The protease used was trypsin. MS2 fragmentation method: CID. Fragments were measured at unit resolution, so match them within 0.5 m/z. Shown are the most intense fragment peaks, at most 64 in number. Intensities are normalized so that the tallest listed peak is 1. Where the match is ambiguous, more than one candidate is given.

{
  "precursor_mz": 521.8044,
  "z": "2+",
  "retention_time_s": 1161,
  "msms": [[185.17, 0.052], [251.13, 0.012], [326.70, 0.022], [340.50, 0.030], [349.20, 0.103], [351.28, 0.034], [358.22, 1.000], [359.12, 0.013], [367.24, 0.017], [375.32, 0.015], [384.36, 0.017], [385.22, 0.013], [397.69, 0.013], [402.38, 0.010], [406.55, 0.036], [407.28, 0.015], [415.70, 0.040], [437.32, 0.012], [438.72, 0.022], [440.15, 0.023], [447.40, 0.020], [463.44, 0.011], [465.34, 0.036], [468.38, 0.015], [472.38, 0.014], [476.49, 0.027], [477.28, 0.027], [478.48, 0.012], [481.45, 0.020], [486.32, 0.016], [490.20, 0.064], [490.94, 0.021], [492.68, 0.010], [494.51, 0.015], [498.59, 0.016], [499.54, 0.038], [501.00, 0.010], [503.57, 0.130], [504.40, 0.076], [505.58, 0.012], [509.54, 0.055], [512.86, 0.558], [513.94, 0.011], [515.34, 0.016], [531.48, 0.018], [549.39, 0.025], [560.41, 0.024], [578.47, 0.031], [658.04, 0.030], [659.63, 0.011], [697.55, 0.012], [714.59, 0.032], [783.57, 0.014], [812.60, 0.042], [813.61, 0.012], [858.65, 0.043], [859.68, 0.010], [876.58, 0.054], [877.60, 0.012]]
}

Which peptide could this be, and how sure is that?
VIDHLNR(+10.01)R(+10.01) [confident]

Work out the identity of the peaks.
{"y2": 351.28, "y5++": 358.22, "prec-H2O++": 512.86, "y6-H2O": 812.60, "y6-H2O isotope": 813.61, "b7": 858.65, "b7 isotope": 859.68}